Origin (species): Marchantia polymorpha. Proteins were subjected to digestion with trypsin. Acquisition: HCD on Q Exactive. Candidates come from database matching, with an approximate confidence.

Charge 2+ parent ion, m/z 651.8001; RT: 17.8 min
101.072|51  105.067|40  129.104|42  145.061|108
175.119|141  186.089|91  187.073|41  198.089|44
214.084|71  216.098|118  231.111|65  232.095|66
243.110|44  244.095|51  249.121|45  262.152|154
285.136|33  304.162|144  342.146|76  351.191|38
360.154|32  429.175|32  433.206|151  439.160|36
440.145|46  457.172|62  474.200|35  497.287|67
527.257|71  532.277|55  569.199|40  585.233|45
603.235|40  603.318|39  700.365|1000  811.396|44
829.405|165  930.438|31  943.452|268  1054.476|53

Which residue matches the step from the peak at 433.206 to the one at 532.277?
Delta = 99.071; match: valine (V) (residue mass 99.068).

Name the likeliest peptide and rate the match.
SGSQNEPAVEER (confidence 0.99)

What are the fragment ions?
101.072 Imm-Q
145.061 b(2)
175.119 y(1)
198.089 internal SQ-H2O
214.084 b(3)-H2O
216.098 internal SQ
232.095 b(3)
243.110 internal QN
244.095 internal NE
304.162 y(2)
342.146 b(4)-H2O
360.154 b(4)
433.206 y(3)
457.172 b(5)-NH3
474.200 b(5)
527.257 y(9)-H2O 2+
532.277 y(4)
585.233 b(6)-H2O
603.235 b(6)
603.318 y(5)
700.365 y(6)
811.396 y(7)-H2O
829.405 y(7)
943.452 y(8)
1054.476 y(9)-NH3